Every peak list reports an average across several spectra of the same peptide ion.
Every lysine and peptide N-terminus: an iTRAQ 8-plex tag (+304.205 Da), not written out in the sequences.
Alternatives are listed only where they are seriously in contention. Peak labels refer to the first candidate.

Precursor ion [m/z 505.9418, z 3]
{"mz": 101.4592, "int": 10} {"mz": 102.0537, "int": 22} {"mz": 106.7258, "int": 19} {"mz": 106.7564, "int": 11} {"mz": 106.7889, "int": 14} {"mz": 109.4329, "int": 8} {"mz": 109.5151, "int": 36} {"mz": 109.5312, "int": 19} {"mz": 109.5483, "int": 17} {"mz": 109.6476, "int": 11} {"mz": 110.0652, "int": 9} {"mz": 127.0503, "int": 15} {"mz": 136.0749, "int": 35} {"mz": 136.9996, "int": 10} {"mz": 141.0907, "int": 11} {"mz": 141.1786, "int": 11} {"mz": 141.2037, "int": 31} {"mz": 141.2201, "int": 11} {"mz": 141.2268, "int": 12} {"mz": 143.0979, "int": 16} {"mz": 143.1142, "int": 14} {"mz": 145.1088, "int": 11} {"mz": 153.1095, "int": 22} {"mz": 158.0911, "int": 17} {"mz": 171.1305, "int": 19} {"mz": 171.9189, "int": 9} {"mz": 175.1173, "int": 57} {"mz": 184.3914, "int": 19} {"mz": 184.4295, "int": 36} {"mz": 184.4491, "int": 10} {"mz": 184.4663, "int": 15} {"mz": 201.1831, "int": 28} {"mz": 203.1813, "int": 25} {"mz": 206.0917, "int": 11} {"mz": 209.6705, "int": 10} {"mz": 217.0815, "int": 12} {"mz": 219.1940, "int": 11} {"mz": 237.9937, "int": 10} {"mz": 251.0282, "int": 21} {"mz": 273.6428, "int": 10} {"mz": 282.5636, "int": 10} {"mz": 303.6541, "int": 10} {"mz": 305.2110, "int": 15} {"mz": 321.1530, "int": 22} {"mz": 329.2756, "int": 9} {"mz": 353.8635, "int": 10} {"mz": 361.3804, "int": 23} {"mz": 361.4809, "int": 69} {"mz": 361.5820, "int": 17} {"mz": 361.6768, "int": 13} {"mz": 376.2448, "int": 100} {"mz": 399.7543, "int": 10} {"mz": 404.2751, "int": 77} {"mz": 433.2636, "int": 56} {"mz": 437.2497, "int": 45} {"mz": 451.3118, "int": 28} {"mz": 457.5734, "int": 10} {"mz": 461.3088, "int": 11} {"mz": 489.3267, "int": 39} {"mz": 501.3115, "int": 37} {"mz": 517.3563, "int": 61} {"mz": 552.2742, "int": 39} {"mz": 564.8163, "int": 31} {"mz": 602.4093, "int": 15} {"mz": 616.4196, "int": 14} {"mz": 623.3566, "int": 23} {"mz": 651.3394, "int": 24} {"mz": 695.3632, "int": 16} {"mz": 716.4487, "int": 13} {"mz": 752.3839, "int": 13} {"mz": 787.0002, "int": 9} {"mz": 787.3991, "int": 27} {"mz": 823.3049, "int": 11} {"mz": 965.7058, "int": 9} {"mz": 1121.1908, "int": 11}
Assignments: 175.1173 y1; 437.2497 y3; 552.2742 y4; 651.3394 y5; 433.2636 b1; 695.3632 b3; 752.3839 b4; 158.0911 y1-17; 321.1530 y2-17; 136.0749 imm(Y); 305.2110 tag ion
Top candidate: QFDGLVDVYR
ID confidence: 0.99
Mods: only the fixed ones
Chemical formula: C62[13C]7H106N17[15N]O20
Backbone bonds with an ion: 7 of 9
Taxon: Arabidopsis thaliana

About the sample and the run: The sample material stems from Arabidopsis thaliana. Fragmentation mode: HCD.